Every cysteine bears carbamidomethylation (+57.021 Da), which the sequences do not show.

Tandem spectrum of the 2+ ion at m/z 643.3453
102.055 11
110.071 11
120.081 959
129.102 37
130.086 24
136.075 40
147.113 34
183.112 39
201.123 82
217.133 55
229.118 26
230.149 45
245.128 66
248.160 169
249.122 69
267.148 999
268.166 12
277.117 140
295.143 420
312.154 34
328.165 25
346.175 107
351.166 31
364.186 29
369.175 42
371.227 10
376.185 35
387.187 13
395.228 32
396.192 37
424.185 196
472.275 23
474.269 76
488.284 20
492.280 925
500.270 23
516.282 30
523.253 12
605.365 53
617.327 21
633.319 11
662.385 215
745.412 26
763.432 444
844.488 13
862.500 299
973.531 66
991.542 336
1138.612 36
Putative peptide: FFEVTGLPFTK (almost certain)
Modifications: none
Chemical formula: C64H92N12O16
Theoretical neutral mass: 1284.6754 Da
Error: +0.5 ppm
Share of listed intensity explained: 95%
Order not shown by the fragments: none
Assigned peaks:
Imm-E 102.055
Imm-F 120.081
y1-18 129.102
y1-17 130.086
y1 147.113
internal VT-18 183.112
internal VT 201.123
internal PF-28 217.133
internal EV 229.118
y2-18 230.149
internal PF 245.128
y2 248.160
internal FT 249.122
a2 267.148
internal GLP 268.166
internal FE 277.117
b2 295.143
internal PFT-18 328.165
internal PFT 346.175
internal VTGL 371.227
internal FEV 376.185
internal EVTG 387.187
y3 395.228
a3 396.192
b3 424.185
y4-18 474.269
y4 492.280
b4 523.253
y5 605.365
y6 662.385
y7 763.432
y8-18 844.488
y8 862.500
y9-18 973.531
y9 991.542
y10 1138.612

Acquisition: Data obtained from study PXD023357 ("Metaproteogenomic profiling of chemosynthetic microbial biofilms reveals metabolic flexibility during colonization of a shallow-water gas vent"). Conditions of this sample: organism: microbial mat metagenome (Epsilon- and Gammaproteobacteria); material: filamentous microbial biofilm; setting: shallow-water marine gas vent, about 3 m depth; extract: total protein, Laemmli buffer and urea, in-gel trypsin digest; method: label-free nanoLC-MS/MS, C18, Q Exactive HF, data-dependent acquisition. The digestion used trypsin.